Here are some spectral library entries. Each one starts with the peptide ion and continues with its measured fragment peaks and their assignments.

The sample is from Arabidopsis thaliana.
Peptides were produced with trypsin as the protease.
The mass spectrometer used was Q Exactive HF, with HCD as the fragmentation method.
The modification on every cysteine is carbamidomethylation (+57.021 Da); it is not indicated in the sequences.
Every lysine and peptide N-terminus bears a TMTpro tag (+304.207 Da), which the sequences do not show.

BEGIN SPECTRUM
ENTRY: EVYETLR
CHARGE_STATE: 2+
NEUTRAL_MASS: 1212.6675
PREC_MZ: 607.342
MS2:
102.055,28 "E immonium";
110.072,13;
120.081,94;
136.076,47 "Y immonium";
157.061,15;
158.092,19 "y1-NH3+";
174.087,19;
175.119,100 "y1+";
185.092,15;
186.124,49;
202.082,30;
213.087,27;
214.118,14;
230.170,29;
235.108,13;
288.202,17 "y2+";
305.214,30 "intact tag";
349.150,23;
388.288,21;
389.249,33 "y3+";
434.257,20 "b1+";
451.319,76;
533.325,23 "b2+";
564.404,31;
583.357,14;
679.430,16;
696.388,16 "b3+";
771.435,14;
772.376,17;
776.483,18;
777.486,31;
780.425,21 "y6+";
825.431,16 "b4+";
886.461,13;
1041.532,20;
1053.541,15;
1054.541,22;
1056.548,25;
1057.552,50;
1058.555,95
END SPECTRUM
ID confidence: very high, 99%